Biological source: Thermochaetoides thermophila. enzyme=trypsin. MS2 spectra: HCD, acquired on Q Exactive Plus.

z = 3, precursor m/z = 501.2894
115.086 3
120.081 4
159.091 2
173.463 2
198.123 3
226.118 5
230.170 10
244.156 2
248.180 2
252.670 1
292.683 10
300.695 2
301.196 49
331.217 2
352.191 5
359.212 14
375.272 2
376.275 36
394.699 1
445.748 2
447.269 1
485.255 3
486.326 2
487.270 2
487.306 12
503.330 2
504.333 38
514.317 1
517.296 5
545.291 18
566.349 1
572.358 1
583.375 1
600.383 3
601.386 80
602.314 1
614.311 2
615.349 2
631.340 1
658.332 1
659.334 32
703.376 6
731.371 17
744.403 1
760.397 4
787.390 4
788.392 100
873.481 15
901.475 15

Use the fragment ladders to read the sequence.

Precursor neutral mass is 1500.846 Da (m/z 501.2894, charge state 3+).

y ladder (C-terminus first), start = water + proton (19.018):
y1 376.275: +357.257 = K(+229.16)
y2 504.333: +128.058 = Q
y3 601.386: +97.053 = P
Mass difference, last y ion to MH+: 900.47 = a gap that this step does not resolve

b ions, from the N-terminus, starting at a proton (1.007):
b1 359.212: +358.205 = E with the terminal +229.16
b2 545.291: +186.079 = W
b3 731.371: +186.080 = W
b4 788.392: +57.021 = G
b5 901.475: +113.083 = L/I
Subtracting water and the last b ion from MH+: 582.37 = a gap that this step does not resolve

The assignment is [TMT6plex]-EWWGLPQK[TMT6plex], and calculation gives its mass as 1500.849 Da. The masses do not tell L from I, so that choice is not read from the ladders.

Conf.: 0.99
Fragment assignments: 159.09 W immonium, 198.12 int PQ-CO, 226.12 int PQ, 230.17 intact tag, 244.16 y2-NH3++, 252.67 y2++, 292.68 y3-NH3++, 301.20 y3++, 331.22 a1, 359.21 b1, 376.28 y1, 486.33 y2-H2O, 487.31 y2-NH3, 504.33 y2, 517.30 a2, 545.29 b2, 583.38 y3-H2O, 601.39 y3, 703.38 a3, 731.37 b3, 760.40 a4, 788.39 b4, 873.48 a5, 901.48 b5